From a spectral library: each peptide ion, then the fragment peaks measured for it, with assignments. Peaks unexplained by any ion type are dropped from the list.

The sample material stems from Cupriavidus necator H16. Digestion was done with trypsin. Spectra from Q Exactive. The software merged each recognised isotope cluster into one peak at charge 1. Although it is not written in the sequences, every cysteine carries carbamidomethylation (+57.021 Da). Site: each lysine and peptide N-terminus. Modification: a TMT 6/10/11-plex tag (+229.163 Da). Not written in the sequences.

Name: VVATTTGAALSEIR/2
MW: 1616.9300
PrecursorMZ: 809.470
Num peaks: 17
158.093 7 y1-NH3
175.120 31 y1
230.171 88 whole tag
288.205 26 y2
301.245 31 a1
329.240 39 b1
428.309 22 b2
499.346 13 b3
600.396 9 b4
841.504 10 b7-H2O
859.513 7 b7
930.551 6 b8
1001.586 11 b9
1119.604 12 y11
1190.641 20 y12
1289.707 26 y13
1617.945 100 precursor
Probability: 0.99

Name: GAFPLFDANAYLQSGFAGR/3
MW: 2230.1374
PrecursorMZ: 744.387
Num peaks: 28
101.072 9 Imm-Q
112.088 9 Imm-R-NH3
120.082 83 Imm-F
136.077 42 Imm-Y
158.094 13 y1-NH3
175.120 23 y1
186.089 10 int AN
230.172 35 whole tag
232.142 9 y2
263.104 15 int FD
358.232 16 b2
473.242 12 int PLFD
477.305 11 a3
505.300 100 b3
507.270 12 y5
594.302 29 y6
602.354 47 b4
687.442 14 a5
705.334 11 y7-NH3
715.437 72 b5
722.362 30 y7
835.445 36 y8
862.504 21 b6
977.534 38 b7
998.509 32 y9
1069.546 10 y10
1183.589 9 y11
1233.654 24 b10
Probability: 0.99